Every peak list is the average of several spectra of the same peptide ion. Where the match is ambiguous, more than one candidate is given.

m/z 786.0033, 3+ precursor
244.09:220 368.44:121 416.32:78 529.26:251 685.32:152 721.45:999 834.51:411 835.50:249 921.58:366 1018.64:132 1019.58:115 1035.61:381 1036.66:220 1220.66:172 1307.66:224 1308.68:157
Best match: SGGSSES(ph)S(ph)PLSGQNSLSSLSISK (confidence 0.20); alternatively SGGSS(ph)ESS(ph)PLSGQNSLSSLSISK (confidence 0.20); alternatively SGGS(ph)SESS(ph)PLSGQNSLSSLSISK (confidence 0.15); alternatively S(ph)GGSSESS(ph)PLSGQNSLSSLSISK (confidence 0.10)
Positional isomers that this scan does not fully resolve.
Ions assigned for the first candidate: 416.32: y4-H2O, 529.26: y5-H2O, 721.45: y7, 834.51: y8, 835.50: y8 iso1, 921.58: y9, 1018.64: y10-NH3, 1035.61: y10, 1036.66: y10 iso1, 1220.66: y12, 1307.66: y13, 1308.68: y13 iso1

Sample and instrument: This one is from Zea mays. The technique used to fragment the peptides was HCD. MS2 resolution: low (0.5 m/z tolerance).